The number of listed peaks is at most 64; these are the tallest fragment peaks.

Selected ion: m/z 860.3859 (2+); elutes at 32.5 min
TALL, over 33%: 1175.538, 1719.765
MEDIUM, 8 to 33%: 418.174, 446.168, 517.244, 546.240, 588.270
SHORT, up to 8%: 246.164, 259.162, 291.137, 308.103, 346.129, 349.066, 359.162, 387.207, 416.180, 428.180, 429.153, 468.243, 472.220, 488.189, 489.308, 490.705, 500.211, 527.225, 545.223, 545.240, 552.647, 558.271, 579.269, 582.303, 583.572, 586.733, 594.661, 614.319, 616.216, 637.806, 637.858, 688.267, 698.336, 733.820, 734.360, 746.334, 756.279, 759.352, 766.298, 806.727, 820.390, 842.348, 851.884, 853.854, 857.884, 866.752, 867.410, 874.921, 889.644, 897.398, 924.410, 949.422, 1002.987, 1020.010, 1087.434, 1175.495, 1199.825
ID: DSGWVPETDEDKWR (0.90)
Modified residues: none
Bonds covered: 4 of 13
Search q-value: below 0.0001
Source protein: 3-oxoacyl-[acyl-carrier-protein] synthase 2 (CCNA_01750, A0A0H3CA77)
Protein's organism: Caulobacter vibrioides
Neutral mass: 1718.757 Da
Order not fixed by the main ion series: D1-S2, G3-W4, P6-E7, T8-R14
Peak annotations: 418.17: a(4), 446.17: b(4), 517.24: a(5), 527.23: b(5)-H2O, 545.24: b(5), 579.27: y(9)-H2O++, 588.27: y(9)++, 637.81: y(10)++, 759.35: y(12)++, 851.88: parent-NH3++, 949.42: y(7), 1175.54: y(9), 1719.77: parent

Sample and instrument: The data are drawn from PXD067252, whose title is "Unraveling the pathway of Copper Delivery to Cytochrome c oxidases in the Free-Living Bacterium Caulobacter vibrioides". Source species: Caulobacter vibrioides NA1000. Conditions of this sample: strain: NA1000; material: whole cells. Cleaved with trypsin. The mass spectrometer was timsTOF Pro.